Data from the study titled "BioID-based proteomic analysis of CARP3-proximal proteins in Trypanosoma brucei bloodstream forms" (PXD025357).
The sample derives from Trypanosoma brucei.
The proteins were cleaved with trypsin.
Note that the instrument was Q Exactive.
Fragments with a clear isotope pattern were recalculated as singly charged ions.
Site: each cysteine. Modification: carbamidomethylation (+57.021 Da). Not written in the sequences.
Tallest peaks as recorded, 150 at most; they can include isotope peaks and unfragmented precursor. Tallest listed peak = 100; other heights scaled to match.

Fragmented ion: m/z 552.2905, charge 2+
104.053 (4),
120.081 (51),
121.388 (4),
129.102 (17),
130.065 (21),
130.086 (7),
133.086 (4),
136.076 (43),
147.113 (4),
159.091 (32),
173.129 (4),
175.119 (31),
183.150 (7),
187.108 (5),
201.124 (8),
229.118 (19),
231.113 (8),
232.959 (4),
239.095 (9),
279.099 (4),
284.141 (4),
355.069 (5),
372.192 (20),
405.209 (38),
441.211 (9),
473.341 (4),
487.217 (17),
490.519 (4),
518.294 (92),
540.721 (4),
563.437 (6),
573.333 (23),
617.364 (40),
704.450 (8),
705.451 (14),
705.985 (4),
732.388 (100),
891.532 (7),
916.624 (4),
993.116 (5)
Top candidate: [Gln->pyro-Glu]-QFIDVLTER - 99%
Mods: cyclisation to pyroglutamate on the N-terminus | Elemental formula: C50H78N12O16 | Theoretical neutral mass: 1102.5659 Da | Matched intensity: 61% | Cleavages seen: 5 of 8 | Source protein: Nucleoside-diphosphate kinase (Tb10.6k15.3460, Q38AP0) | Position in protein: 2337-2345 | Species: Trypanosoma brucei | Observed mass: 1102.566 Da | Order taken from the database: Q1-I3, T7-E8
Peak annotations: 732.388 -> y6, 518.294 -> y4, 120.081 -> immonium F, 617.364 -> y5, 405.209 -> y3, 175.119 -> y1, 372.192 -> b3, 229.118 -> int ID, 487.217 -> b4, 231.113 -> a2, 201.124 -> int ID-CO